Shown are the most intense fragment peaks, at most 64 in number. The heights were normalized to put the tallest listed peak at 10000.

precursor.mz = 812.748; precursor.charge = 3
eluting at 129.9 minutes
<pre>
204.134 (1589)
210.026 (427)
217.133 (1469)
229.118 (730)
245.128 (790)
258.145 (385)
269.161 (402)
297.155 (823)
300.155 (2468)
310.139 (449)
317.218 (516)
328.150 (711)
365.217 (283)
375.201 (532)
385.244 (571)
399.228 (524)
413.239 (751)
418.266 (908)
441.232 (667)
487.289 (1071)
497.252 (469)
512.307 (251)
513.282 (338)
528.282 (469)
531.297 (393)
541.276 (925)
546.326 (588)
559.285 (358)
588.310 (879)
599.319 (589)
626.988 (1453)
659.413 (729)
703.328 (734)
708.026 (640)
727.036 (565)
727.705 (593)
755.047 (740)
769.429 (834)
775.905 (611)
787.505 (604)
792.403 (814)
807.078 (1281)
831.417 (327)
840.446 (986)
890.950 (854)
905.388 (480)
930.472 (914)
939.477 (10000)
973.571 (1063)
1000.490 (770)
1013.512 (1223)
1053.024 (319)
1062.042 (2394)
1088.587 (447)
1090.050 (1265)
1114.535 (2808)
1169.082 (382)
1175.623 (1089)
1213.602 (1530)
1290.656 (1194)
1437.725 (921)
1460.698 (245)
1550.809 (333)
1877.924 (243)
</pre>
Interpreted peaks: 939.477 is y17++, 204.134 is y2, 217.133 is int(PF-CO), 807.078 is parent-NH3+++, 1090.050 is y20++, 1290.656 is y12, 1175.623 is y11, 487.289 is y9++, 973.571 is y9, 541.276 is b6-H2O, 1437.725 is y13, 930.472 is y17-H2O++, 418.266 is y4, 588.310 is y11++, 890.950 is y16++, 297.155 is b4-H2O, 245.128 is int(PF), 703.328 is int(PTELFD), 659.413 is y6, 328.150 is int(PTE), 441.232 is int(PTEL), 775.905 is y14++, 787.505 is y7, 546.326 is y5, 727.036 is y20+++, 317.218 is y3, 310.139 is int(PTE-H2O), 1088.587 is y10, 258.145 is b3, 1169.082 is y22++, 559.285 is b6, 1550.809 is y14, 831.417 is y15-H2O++, 1053.024 is y19-NH3++
Likeliest peptide: VGTGPFPTELFDSDGEKLQTIGK
Chance of being right: 0.99
Modified residues: none; Monoisotopic mass: 2435.2220 Da; Bond coverage: 16 of 22; From protein: Adenylosuccinate synthetase (adss-1, P91134); Residues: 304-326; Species: Caenorhabditis elegans; Precursor neutral mass: 2435.222 Da; Order not shown by the fragments: G2-T3, G4-F6, T8-E9, G15-E16, G22-K23
Probable second peptide in the scan: LDALVNC(cam)AGIAYAFK (2+, m/z 813.42): 229.118 is b2, 300.155 is b3, 365.217 is y3, 413.239 is b4, 512.307 is b5, 528.282 is y4, 599.319 is y5, 769.429 is y7, 1000.490 is y9, 1114.535 is y10, 1213.602 is y11

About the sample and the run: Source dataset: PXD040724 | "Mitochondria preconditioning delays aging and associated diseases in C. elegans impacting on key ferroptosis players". The specimen is from Caenorhabditis elegans. The sample: material: whole worms; extract: tryptic digest of worm lysate. Digestion of the proteins employed trypsin. Mass spectrometer used: Q Exactive.